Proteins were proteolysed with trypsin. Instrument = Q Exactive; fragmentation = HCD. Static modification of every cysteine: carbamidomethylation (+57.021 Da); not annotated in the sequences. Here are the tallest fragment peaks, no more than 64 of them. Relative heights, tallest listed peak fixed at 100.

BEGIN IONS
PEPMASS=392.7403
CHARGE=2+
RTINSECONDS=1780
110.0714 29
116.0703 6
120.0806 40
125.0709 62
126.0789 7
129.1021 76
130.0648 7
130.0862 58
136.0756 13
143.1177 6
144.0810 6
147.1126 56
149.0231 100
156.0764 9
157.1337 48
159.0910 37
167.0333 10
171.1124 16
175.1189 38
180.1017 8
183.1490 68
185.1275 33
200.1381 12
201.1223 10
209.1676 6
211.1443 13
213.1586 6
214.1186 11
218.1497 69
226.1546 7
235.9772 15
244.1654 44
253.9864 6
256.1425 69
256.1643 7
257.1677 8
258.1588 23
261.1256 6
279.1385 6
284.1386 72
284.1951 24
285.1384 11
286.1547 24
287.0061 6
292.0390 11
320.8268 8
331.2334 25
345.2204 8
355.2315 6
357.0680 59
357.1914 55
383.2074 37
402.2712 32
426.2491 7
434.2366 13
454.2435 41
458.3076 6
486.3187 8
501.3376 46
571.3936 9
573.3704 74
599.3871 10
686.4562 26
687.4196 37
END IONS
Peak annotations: 147.1126 (y1 +K) | 218.1497 (y2 +A) | 331.2334 (y3 +I) | 402.2712 (y4 +A) | 501.3376 (y5 +V) | 687.4196 (y6 +W) | 284.1386 (b2 +PW) | 383.2074 (b3 +V) | 454.2435 (b4 +A) | 129.1021 (y1-H2O) | 130.0862 (y1-NH3) | 200.1381 (y2-H2O) | 201.1223 (y2-NH3) | 256.1425 (a2) | 426.2491 (a4) | 256.1643 (internal AIA) | 284.1951 (internal VAI) | 355.2315 (internal VAIA) | 357.1914 (internal WVA) | 159.0910 (Imm-W)
Matches:
1) PWVAIAK - 99%
Mods: none; Formula: C39H61N9O8; Theoretical neutral mass: 783.4643 Da; Share of listed intensity explained: 46%; Cleavages seen: 6 of 6; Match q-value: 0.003; Measured neutral mass: 783.466 Da; Cleavage: one end was not made by the enzyme; Order not shown by the fragments: none